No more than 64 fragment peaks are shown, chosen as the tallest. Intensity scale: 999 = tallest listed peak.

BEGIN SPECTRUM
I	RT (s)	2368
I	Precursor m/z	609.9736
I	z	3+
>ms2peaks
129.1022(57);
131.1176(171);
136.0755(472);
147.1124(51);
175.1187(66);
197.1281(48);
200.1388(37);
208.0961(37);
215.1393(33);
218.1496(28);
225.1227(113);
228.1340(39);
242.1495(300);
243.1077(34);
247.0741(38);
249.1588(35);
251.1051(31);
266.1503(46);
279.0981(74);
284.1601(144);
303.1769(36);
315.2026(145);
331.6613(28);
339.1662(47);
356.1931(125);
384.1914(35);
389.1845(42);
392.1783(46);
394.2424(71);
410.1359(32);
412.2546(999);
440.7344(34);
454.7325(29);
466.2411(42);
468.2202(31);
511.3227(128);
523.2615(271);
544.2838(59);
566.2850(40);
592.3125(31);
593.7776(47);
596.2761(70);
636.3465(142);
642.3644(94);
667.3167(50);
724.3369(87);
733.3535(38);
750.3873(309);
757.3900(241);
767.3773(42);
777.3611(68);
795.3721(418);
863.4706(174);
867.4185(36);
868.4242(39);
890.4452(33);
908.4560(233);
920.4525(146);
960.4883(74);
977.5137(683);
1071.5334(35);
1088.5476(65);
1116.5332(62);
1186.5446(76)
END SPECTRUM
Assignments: y1-H2O+ at 129.1022; Imm-Y at 136.0755; y1+ at 147.1124; int. VP at 197.1281; y2-H2O+ at 200.1388; y2+ at 218.1496; int. GAL at 242.1495; int. DM at 247.0741; int. PPA at 266.1503; int. YD at 279.0981; y3+ at 315.2026; b9-H2O++ at 389.1845; int. LYD at 392.1783; y4-H2O+ at 394.2424; int. YDM at 410.1359; y4+ at 412.2546; b10++ at 454.7325; b5+ at 468.2202; y5+ at 511.3227; b12++ at 593.7776; b6+ at 596.2761; y6+ at 642.3644; b7+ at 667.3167; b8+ at 724.3369; y7+ at 757.3900; a9+ at 767.3773; b9-H2O+ at 777.3611; b9+ at 795.3721; b10-H2O+ at 890.4452; b10+ at 908.4560; y8+ at 920.4525; b12+ at 1186.5446
Likeliest peptide: AGTTHQAGALYDMVPPAK
Probability: 99%
Formula: C80H126N22O25S; Neutral mass: 1826.899 Da

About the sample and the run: The sample was prepared from Maribacter sp. MAR_2009_72. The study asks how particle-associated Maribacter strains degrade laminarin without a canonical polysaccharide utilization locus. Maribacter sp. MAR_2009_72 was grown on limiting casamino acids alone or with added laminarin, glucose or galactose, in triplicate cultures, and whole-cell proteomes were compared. Sample conditions: strain: MAR_2009_72 (DSM 29384); material: cells; medium: HaHa_100V with 0.3 g/L casamino acids; treatment: galactose; dose: 2 g/L; time: harvest at OD600 0.25. Digestion: trypsin. The fragmentation method was HCD, and the measurements were made on Q Exactive HF.